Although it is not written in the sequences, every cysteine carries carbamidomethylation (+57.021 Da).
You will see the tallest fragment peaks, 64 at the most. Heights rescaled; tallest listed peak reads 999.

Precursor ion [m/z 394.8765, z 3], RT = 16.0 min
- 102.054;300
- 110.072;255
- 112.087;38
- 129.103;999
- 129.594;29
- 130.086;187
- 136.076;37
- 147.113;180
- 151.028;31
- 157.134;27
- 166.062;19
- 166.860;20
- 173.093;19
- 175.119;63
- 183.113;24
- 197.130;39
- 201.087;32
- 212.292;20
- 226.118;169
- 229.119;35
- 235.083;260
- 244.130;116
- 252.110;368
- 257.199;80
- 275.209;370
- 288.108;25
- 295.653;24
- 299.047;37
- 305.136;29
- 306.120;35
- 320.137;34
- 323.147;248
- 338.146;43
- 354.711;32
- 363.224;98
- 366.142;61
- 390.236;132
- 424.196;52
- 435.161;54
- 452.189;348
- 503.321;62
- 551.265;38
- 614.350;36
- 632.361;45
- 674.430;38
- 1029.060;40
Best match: NHAEVELDKK (prob. 99%)
Modified residues: none | Chemical formula: C50H83N15O18 | Mass error: +3.1 ppm | Cleavages seen: 8 of 9 | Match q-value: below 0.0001 | Protein: Histidine ammonia-lyase (hutH, A0AAE6M7T2) | Position in protein: 21-30 | Neutral mass: 1181.608 Da
Ion assignments: Imm-H 110.072, y1-H2O 129.103, y2-NH3 2+ 129.594, y1-NH3 130.086, y1 147.113, internal-AE-CO 173.093, internal-AE 201.087, internal-EV 229.119, b2-NH3 235.083, internal-DK 244.130, b2 252.110, y2-H2O 257.199, y2 275.209, b3-H2O 305.136, b3-NH3 306.120, internal-HAE-H2O 320.137, b3 323.147, internal-HAE 338.146, y3 390.236, a4 424.196, b4-NH3 435.161, b4 452.189, y4 503.321, b5 551.265, y5-H2O 614.350, y5 632.361

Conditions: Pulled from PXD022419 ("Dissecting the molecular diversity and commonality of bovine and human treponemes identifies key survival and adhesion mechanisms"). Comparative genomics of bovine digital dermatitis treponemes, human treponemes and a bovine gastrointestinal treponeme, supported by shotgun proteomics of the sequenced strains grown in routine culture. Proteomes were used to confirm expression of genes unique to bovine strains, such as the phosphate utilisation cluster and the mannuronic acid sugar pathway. Recorded for this sample: material: cell pellet. The proteins were cleaved with trypsin. Instrument for these spectra: Q Exactive.